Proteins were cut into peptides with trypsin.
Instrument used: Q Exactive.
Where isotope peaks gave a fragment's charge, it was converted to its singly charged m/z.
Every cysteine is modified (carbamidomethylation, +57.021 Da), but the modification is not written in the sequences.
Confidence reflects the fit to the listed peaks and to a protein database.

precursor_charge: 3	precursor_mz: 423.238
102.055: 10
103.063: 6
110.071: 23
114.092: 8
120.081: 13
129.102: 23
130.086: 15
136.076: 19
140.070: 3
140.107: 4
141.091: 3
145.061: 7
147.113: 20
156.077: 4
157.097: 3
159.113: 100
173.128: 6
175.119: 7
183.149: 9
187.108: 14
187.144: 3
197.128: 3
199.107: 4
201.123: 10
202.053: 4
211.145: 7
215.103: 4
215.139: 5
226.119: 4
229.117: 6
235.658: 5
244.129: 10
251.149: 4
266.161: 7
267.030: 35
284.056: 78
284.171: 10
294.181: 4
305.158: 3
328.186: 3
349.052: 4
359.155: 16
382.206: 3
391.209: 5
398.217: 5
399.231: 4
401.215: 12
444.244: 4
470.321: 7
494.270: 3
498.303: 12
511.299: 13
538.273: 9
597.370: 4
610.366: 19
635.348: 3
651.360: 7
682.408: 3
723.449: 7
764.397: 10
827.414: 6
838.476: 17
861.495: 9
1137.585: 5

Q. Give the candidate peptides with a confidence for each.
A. SVSGVDIVLNHK (98%)

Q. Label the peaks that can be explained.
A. imm(H) 110.071; y(1)-H2O 129.102; y(1)-NH3 130.086; y(1) 147.113; a(2) 159.113; b(2) 187.108; internal VSG-H2O 226.119; internal VSG 244.129; y(2)-H2O 266.161; y(2) 284.171; internal VDI 328.186; internal SGVD 359.155; y(3) 398.217; y(4)-NH3 494.270; y(4) 511.299; y(5) 610.366; y(6) 723.449; y(7) 838.476

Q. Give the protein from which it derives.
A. Translationally-controlled tumor protein homolog (tpt1, Q9DGK4), residues 65 to 76.

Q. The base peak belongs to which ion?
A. The ion at m/z 159.113 is a(2), corresponding to the first 2 residues (SV), charge 1+, minus CO.

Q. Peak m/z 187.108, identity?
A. m/z 187.108 corresponds to b(2), i.e. the first 2 residues (SV), charge 1+.